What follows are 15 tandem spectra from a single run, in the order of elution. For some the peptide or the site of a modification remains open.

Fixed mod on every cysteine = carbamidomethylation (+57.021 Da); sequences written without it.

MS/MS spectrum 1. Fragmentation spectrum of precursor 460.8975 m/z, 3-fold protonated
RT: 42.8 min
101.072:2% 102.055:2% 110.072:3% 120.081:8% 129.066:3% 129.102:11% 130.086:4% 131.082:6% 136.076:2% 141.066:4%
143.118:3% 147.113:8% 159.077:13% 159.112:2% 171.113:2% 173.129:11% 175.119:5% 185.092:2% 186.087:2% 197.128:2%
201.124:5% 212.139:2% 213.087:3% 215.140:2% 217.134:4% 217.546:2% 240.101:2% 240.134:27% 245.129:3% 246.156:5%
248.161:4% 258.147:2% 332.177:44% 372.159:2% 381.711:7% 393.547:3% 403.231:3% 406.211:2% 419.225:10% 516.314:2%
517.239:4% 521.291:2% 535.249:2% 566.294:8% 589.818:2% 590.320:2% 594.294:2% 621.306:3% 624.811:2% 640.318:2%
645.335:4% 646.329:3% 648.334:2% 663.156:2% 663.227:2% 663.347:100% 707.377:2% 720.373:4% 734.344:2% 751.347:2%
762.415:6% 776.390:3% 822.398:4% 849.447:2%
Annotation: b2 at 159.077, Imm-F at 120.081, a2 at 131.082, y1 at 175.119, b2-H2O at 141.066, y6 at 776.390, y5 at 648.334, y11++ at 640.318, Imm-E at 102.055, Imm-Q at 101.072
Peptide call: TGGFEIQEESKR [very likely, 90%]
Formula: C58H93N17O22
Precursor mass error: +1.9 ppm
Backbone bonds with an ion: 5 of 11
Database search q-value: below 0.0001
Protein match: Protein mono-ADP-ribosyltransferase PARP9 (Parp9, Q8CAS9)
Residues the ladder does not order: G3-I6, E8-K11

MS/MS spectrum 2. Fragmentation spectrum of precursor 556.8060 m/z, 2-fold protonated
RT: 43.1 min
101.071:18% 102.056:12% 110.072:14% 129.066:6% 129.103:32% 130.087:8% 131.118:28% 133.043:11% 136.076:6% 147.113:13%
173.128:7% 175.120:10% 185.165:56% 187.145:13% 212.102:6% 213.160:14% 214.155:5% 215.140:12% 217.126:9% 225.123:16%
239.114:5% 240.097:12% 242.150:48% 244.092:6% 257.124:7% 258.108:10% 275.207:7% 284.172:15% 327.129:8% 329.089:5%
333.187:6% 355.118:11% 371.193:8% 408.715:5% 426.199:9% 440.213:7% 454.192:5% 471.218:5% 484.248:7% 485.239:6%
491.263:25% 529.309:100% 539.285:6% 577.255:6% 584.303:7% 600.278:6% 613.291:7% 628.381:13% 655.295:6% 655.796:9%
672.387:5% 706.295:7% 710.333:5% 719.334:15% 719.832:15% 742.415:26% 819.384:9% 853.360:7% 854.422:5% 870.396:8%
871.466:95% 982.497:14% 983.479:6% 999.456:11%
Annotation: y5 at 529.309, y8 at 871.466, b2 at 242.150, y7 at 742.415, y9-H2O++ at 491.263, Imm-Q at 101.071, b2-NH3 at 225.123, y9-NH3 at 982.497, y6 at 628.381, internal QE-H2O at 240.097, Imm-E at 102.056, internal QE at 258.108, y1 at 175.120, b3 at 371.193, internal ENVP at 440.213, b5 at 584.303, y3 at 333.187, b4 at 485.239, internal EN at 244.092, y8-NH3 at 854.422, internal QENV at 471.218, a2 at 214.155
Peptide call: IQENVPVGTR [near certain, 99%]
Formula: C47H81N15O16
Precursor mass error: -1.0 ppm
Backbone bonds with an ion: 6 of 9
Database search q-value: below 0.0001
Protein match: Desmocollin-2 (Dsc2, P55292)
Residues the ladder does not order: I1-Q2, P6-V7, G8-T9

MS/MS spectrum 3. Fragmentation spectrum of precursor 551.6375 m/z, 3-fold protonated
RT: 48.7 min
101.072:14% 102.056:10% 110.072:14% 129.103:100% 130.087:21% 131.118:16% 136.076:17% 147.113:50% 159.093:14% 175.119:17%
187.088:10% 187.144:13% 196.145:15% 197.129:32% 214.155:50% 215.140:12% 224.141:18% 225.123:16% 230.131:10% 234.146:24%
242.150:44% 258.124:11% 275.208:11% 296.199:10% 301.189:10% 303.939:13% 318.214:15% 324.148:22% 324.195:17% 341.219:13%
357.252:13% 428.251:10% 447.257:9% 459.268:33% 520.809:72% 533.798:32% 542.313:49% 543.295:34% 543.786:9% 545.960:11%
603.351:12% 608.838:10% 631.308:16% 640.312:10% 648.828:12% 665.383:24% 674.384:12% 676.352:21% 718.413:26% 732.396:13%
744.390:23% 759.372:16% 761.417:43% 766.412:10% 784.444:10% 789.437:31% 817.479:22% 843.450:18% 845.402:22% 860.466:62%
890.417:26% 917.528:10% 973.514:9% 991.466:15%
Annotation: y1-H2O at 129.103, y1 at 147.113, y11++ at 665.383, b2 at 324.148, y1-NH3 at 130.087, b5 at 631.308, Imm-H at 110.072, Imm-Q at 101.072, Imm-W at 159.093, y3 at 357.252, b10++ at 648.828, precursor-NH3+++ at 545.960, b10-NH3++ at 640.312, y10++ at 608.838
Peptide call: WHLGHRPQFHPLK [very likely, 90%]
Formula: C79H113N25O15
Precursor mass error: +3.5 ppm
Backbone bonds with an ion: 5 of 12
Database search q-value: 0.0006
Protein match: N-acetylgalactosamine-6-sulfatase (Galns, Q571E4)
Residues the ladder does not order: W1-H2, G4-H5, R6-H10, P11-L12

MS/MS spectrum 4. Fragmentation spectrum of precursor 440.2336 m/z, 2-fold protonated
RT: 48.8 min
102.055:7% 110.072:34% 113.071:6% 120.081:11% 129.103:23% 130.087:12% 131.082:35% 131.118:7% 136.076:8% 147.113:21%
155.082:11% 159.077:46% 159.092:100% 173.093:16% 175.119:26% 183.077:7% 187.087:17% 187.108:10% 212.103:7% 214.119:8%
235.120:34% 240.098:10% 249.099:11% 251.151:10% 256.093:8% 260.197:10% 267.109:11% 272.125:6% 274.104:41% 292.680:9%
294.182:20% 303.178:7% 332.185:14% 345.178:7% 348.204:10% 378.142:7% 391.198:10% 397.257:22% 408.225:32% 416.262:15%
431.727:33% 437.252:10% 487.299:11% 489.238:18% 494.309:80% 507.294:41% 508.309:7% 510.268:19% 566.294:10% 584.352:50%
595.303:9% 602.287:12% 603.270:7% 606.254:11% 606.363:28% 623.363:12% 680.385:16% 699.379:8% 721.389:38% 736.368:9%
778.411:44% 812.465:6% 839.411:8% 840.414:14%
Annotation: b2 at 159.077, y7 at 778.411, y4 at 507.294, b3 at 274.104, y6 at 721.389, a2 at 131.082, y3 at 408.225, y5 at 606.363, y1-H2O at 129.103, y1 at 147.113, y2 at 294.182, y1-NH3 at 130.087, Imm-F at 120.081, y3-NH3 at 391.198, b3-H2O at 256.093, internal GDV at 272.125
Peptide call: TGDVVNFK [near certain, 99%]
Formula: C39H62N10O13
Precursor mass error: +3.3 ppm
Backbone bonds with an ion: 7 of 7
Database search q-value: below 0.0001
Protein match: Integrin alpha-1 (Itga1, Q3V3R4)
Residues the ladder does not order: none

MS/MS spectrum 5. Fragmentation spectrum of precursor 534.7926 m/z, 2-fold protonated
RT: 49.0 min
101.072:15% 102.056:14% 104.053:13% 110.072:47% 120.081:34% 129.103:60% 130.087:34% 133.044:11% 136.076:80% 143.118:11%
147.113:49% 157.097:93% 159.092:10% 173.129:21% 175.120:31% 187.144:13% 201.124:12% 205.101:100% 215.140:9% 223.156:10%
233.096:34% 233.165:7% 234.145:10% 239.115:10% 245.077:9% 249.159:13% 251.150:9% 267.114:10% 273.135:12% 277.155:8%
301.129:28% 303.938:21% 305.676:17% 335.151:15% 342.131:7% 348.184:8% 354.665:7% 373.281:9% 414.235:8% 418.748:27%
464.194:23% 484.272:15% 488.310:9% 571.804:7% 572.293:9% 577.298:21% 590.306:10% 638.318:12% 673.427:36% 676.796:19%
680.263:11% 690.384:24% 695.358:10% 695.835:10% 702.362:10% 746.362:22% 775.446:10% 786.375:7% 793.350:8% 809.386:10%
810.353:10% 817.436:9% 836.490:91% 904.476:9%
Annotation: a2 at 205.101, y7 at 836.490, Imm-Y at 136.076, y1-H2O at 129.103, y1 at 147.113, y6 at 673.427, b2 at 233.096, y1-NH3 at 130.087, y7++ at 418.748, y8++ at 484.272, Imm-M at 104.053, b7 at 809.386, y3 at 373.281, y4 at 488.310, internal GKDL at 414.235
Peptide call: TMYGKDLIK [near certain, 99%]
Formula: C48H81N11O14S
Precursor mass error: +2.0 ppm
Backbone bonds with an ion: 7 of 8
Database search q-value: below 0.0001
Protein match: Annexin A7 (Anxa7, Q07076)
Residues the ladder does not order: G4-K5

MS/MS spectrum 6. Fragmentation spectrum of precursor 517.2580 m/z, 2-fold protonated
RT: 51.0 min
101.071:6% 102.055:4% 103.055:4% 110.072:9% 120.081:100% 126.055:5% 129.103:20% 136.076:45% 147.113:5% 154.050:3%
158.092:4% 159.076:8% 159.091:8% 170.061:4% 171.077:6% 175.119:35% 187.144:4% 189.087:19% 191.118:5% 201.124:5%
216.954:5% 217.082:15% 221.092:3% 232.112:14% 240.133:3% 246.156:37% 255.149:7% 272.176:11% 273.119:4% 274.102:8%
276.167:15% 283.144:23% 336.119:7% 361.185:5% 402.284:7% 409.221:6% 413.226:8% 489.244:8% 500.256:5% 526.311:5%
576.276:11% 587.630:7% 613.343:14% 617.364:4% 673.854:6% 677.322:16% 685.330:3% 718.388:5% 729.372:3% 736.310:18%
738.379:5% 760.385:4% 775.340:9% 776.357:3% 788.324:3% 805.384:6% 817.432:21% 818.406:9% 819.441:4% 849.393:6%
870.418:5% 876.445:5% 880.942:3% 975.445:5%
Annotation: Imm-Y at 136.076, y1-H2O at 129.103, y7 at 818.406, Imm-H at 110.072, a2 at 101.071, y1 at 147.113, b4 at 273.119
Peptide call: GASGNHVYTK [toss-up, 60%]

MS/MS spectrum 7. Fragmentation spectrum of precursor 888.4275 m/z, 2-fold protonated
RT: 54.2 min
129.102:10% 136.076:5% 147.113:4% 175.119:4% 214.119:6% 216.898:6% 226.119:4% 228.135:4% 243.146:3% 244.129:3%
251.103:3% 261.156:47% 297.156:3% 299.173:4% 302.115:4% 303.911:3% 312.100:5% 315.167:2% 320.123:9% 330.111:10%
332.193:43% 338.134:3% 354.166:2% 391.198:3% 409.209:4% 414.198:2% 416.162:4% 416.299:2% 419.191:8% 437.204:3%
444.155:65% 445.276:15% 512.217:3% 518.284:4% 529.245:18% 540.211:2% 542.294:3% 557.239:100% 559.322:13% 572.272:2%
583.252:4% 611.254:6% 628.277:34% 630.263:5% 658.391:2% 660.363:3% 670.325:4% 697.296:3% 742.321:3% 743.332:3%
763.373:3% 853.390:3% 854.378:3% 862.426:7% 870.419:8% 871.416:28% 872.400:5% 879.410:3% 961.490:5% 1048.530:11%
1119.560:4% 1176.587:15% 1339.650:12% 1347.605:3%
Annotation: y11 at 1176.587, y12 at 1339.650, y9 at 1048.530, b3-H2O at 320.123, b4-H2O at 419.191, y7 at 862.426, y8 at 961.490, Imm-Y at 136.076, y12++ at 670.325, y1 at 175.119, a4 at 409.209, y10 at 1119.560, y5 at 660.363, b3 at 338.134, precursor-H2O++ at 879.410, b2 at 251.103, b4 at 437.204, y14++ at 763.373, y3 at 416.299
Peptide call: YSSVYGASVSDEDLKR [near certain, 99%]
Formula: C76H118N20O29
Precursor mass error: +1.7 ppm
Backbone bonds with an ion: 11 of 15
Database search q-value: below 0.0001
Protein match: MICOS complex subunit Mic19 (Chchd3, Q9CRB9)
Residues the ladder does not order: Y1-S2, S10-D11, E12-D13, L14-K15

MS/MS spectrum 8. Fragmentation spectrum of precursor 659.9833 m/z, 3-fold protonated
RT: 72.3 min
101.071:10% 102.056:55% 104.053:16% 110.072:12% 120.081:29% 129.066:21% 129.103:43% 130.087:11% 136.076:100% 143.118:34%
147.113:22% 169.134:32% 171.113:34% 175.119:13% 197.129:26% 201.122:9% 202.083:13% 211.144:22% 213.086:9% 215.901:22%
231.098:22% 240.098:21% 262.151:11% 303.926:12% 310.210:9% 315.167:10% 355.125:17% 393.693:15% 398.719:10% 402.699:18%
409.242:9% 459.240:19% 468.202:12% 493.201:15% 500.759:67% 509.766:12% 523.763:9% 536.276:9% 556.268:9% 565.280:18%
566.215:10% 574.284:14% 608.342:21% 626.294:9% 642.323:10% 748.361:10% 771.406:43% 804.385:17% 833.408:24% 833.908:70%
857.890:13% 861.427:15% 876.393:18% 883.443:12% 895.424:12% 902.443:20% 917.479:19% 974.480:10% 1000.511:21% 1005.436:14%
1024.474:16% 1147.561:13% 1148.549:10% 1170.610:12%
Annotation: Imm-Y at 136.076, a1 at 102.056, y6 at 771.406, y1-H2O at 129.103, y1 at 147.113, y5 at 608.342, b2-H2O at 240.098, y7 at 902.443, b3-H2O at 355.125, Imm-M at 104.053, y14+++ at 574.284, b8-H2O at 895.424, y1-NH3 at 130.087, Imm-Q at 101.071, y3 at 409.242
Peptide call: EQDANKINYMYAQYVK [very likely, 90%]
Formula: C88H132N22O28S
Precursor mass error: -1.1 ppm
Backbone bonds with an ion: 6 of 15
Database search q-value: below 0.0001
Protein match: cGMP-specific 3',5'-cyclic phosphodiesterase (Pde5a, Q8CG03)
Residues the ladder does not order: E1-Q2, D3-Y9, A12-Q13, Y14-V15

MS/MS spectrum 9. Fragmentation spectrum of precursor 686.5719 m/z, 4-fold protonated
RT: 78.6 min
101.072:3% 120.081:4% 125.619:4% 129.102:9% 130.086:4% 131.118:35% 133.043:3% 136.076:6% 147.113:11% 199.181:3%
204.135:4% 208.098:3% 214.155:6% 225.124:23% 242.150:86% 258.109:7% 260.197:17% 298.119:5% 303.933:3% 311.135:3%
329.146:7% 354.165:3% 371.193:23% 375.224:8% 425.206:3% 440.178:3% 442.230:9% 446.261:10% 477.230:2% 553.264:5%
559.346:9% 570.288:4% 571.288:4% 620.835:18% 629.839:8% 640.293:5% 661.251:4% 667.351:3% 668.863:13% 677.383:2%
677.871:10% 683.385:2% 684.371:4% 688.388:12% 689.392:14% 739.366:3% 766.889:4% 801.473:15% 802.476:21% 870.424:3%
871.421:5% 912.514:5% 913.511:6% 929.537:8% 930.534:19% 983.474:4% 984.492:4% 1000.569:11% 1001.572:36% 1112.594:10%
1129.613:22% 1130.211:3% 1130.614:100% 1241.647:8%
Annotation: y1 at 147.113, y1-H2O at 129.102, Imm-Y at 136.076, y6 at 640.293, y15++ at 766.889, y18++ at 983.474, y2 at 204.135, Imm-F at 120.081, y1-NH3 at 130.086, Imm-C(cam) at 133.043, y7 at 739.366, y5 at 477.230
Peptide call: NKDCFICCILSHGDKGVVYGTDGK [very likely, 90%]
Formula: C116H183N33O38S3
Precursor mass error: +0.8 ppm
Backbone bonds with an ion: 7 of 23
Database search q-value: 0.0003
Protein match: Caspase-8 (Casp8, O89110)
Residues the ladder does not order: N1-I6, C7-I9, L10-V17, G20-D22

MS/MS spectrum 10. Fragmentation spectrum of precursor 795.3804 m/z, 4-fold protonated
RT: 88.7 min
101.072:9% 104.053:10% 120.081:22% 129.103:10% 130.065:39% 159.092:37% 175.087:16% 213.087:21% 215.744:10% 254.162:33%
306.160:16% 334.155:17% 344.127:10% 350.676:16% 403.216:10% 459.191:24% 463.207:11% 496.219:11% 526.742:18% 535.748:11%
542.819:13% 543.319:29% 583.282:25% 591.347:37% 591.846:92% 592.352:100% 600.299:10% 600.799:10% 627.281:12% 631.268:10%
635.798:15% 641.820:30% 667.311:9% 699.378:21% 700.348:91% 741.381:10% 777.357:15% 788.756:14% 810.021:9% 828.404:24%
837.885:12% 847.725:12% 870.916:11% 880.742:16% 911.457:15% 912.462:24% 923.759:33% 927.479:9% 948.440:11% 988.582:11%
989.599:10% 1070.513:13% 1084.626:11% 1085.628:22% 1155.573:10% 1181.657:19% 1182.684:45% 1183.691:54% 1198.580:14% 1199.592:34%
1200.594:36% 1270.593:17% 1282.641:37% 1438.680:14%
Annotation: y6 at 700.348, b11 at 1282.641, b2 at 254.162, b11++ at 641.820, b10-H2O++ at 583.282, internal PTME at 459.191, y7 at 828.404, Imm-F at 120.081, b9-H2O++ at 526.742, y11 at 1270.593, y6++ at 350.676, b6-H2O at 777.357, y11++ at 635.798, y13 at 1438.680, y11-NH3++ at 627.281, b9++ at 535.748, b15++ at 870.916, internal PDM at 344.127, b5-NH3 at 631.268, Imm-M at 104.053, y3 at 403.216, y8 at 927.479, Imm-Q at 101.072
Peptide call: RPHPCFTSSLVPTMEPAPDMVQPAEMPR [very likely, 90%]
Formula: C137H216N38O41S4
Precursor mass error: +1.8 ppm
Backbone bonds with an ion: 9 of 27
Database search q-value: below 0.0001
Protein match: Coronin-7 (Coro7, Q9D2V7)
Residues the ladder does not order: R1-P2, H3-S9, L10-V11, P12-E15, P16-A17, P18-M20, P23-E25, M26-R28

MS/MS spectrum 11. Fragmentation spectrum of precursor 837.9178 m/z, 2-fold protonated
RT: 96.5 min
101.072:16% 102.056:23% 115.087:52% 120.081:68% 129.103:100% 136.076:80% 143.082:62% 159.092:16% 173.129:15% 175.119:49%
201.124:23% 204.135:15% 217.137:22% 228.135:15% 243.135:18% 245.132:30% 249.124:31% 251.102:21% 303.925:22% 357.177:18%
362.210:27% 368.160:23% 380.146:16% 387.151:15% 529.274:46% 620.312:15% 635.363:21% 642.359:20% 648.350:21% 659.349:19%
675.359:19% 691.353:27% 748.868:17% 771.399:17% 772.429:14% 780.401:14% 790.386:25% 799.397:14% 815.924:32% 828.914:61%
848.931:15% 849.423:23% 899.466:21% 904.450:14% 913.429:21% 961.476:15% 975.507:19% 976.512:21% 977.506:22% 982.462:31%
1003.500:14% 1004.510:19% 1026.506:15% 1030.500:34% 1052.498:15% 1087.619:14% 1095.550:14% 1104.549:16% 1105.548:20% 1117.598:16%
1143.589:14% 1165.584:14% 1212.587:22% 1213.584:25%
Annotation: Imm-Y at 136.076, Imm-F at 120.081, precursor-H2O++ at 828.914, y1 at 175.119, Imm-E at 102.056, y9++ at 648.350, b2 at 251.102, b3 at 380.146, Imm-W at 159.092, y7-NH3 at 1052.498, y8-NH3 at 1165.584, y6-H2O at 904.450
Peptide call: SYEIIFREEFWR [very likely, 90%]
Formula: C80H111N19O21
Precursor mass error: +0.5 ppm
Backbone bonds with an ion: 3 of 11
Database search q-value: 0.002
Protein match: Basement membrane-specific heparan sulfate proteoglycan core protein (Hspg2, Q05793)
Residues the ladder does not order: S1-Y2, I4-W11
Apparently also in the isolation window: GFYYLMQELPQER, 2+, precursor 837.40. Ions: b3 at 368.160, y4 at 529.274, y5 at 642.359, y6 at 771.399, y8 at 1030.500, y9 at 1143.589

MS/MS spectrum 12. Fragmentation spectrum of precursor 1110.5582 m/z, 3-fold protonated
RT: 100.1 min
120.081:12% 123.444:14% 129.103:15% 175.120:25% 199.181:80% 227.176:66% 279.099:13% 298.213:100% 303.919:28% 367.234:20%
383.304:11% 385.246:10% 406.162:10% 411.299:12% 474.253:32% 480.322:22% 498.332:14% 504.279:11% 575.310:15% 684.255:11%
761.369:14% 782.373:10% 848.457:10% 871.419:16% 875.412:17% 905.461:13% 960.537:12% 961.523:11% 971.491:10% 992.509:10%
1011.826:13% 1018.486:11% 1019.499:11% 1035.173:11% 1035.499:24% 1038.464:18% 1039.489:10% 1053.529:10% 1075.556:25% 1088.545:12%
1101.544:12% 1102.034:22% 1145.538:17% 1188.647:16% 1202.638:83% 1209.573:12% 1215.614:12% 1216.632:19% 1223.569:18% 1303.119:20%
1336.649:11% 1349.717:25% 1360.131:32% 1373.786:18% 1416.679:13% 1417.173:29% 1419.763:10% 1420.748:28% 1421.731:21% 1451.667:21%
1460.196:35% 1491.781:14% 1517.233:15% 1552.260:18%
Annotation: b3 at 298.213, a2 at 199.181, b2 at 227.176, y26++ at 1460.196, y24++ at 1360.131, y4 at 474.253, y25++ M+1 at 1417.173, y28+++ M+1 at 1035.499, b5-H2O at 480.322, y13 at 1451.667, y9 at 1038.464, y11 at 1223.569, y28++ at 1552.260, y8 at 875.412, y5 at 575.310, y1-H2O at 129.103, b5 at 498.332, y7 at 761.369, y25++ at 1416.679, b4 at 411.299, y21++ at 1209.573, y28+++ at 1035.173, a4 at 383.304, y12 at 1336.649, internal IALS at 385.246
Peptide call: LIALSIDSVEDHLAWSKDINAYNGETPTEK [very likely, 90%]
Formula: C147H229N37O51
Precursor mass error: +1.9 ppm
Backbone bonds with an ion: 14 of 29
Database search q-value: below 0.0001
Protein match: Peroxiredoxin-6 (Prdx6, O08709)
Residues the ladder does not order: D7-V9, E10-K17, N20-A21, G24-E25, P27-K30

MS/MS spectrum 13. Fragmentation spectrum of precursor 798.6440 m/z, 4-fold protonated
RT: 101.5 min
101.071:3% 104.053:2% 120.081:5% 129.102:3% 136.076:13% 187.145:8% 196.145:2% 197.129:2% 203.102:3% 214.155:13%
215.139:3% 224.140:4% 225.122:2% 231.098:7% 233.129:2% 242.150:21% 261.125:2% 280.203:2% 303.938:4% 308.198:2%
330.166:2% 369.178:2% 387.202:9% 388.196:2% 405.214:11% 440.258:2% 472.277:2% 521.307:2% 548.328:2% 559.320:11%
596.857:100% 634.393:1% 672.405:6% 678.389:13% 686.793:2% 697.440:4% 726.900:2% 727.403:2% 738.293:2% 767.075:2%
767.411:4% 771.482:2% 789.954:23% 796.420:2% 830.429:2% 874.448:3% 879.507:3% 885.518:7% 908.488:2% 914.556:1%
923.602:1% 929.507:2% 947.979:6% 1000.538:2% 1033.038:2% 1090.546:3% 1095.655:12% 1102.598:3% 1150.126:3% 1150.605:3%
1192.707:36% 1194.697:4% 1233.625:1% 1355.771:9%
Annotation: b2 at 231.098, Imm-F at 120.081, y20+++ M+1 at 767.411, y7 at 879.507, y1-H2O at 129.102, Imm-Q at 101.071, a2 at 203.102, y20+++ at 767.075, y7++ at 440.258, Imm-M at 104.053, y12++ M+1 at 727.403, y12++ at 726.900
Peptide call: TEMGQQMSPSELSHPVPLSFEPVKNFFK [toss-up, 60%]
Apparently also in the isolation window: QIYPPINVLPSLSR, 2+, precursor 798.96. Ions: b2 at 242.150, b3 at 405.214, y5 at 559.320, y6 at 672.405, y8 at 885.518, y10 at 1095.655, y11 at 1192.707, y12 at 1355.771

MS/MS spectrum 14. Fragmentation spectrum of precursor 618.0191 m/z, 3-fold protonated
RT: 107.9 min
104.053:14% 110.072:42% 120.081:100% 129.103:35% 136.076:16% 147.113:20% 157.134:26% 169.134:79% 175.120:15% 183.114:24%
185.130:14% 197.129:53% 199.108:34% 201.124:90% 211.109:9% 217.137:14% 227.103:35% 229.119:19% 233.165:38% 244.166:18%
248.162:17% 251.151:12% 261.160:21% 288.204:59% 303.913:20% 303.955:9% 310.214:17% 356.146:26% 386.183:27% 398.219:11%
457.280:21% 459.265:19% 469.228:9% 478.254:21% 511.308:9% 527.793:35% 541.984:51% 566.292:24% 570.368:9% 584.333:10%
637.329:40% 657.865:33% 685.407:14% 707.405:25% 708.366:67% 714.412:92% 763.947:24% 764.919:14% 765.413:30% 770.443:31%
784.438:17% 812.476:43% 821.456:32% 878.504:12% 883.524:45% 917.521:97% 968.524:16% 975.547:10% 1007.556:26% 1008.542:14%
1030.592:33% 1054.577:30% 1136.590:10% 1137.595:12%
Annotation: Imm-F at 120.081, b3-H2O++ at 169.134, y6 at 708.366, y2 at 288.204, b8 at 883.524, y5 at 637.329, b9 at 1030.592, y7 at 821.456, b7 at 770.443, y4 at 566.292, y8 at 968.524, Imm-Y at 136.076, y1 at 175.120, b5 at 584.333
Peptide call: KLLNDSVLFLAAYDLR isolated at M+1 [very likely, 90%]
Formula: C86H139N21O24
Backbone bonds with an ion: 9 of 15
Residues the ladder does not order: K1-D5, S6-V7, Y13-D14

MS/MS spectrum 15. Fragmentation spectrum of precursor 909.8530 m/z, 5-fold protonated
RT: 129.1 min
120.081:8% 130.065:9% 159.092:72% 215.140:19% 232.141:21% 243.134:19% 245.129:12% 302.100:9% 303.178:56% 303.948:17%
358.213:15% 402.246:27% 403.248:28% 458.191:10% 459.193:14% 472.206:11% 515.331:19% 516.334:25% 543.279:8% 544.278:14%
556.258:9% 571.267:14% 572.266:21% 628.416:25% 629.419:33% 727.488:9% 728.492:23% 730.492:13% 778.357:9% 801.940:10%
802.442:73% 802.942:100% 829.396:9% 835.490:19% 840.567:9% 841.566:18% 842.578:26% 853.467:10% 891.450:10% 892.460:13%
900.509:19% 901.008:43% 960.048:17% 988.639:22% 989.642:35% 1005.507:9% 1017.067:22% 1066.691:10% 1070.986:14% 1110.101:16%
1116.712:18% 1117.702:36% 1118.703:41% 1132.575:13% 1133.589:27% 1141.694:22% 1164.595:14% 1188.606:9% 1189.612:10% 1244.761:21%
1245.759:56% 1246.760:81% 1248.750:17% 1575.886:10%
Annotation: y20+++ at 802.442, Imm-W at 159.092, y18++ at 1017.067, y10 at 1141.694, y16-NH3++ at 900.509, y15++ at 835.490, y19++ at 1110.101, b19++ at 1070.986, Imm-F at 120.081
Peptide call: SVNCDSQDPTVSHPEFLNLWWDTFTTNVLPLLQHHGLVK [toss-up, 60%]

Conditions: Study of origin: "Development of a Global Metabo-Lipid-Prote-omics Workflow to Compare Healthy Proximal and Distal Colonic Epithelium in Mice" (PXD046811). The analysed material came from Mus musculus. The sample: genotype: wild type; health: healthy. Proteolytic enzyme: trypsin. The fragmentation method was HCD, and the measurements were made on Q Exactive HF-X.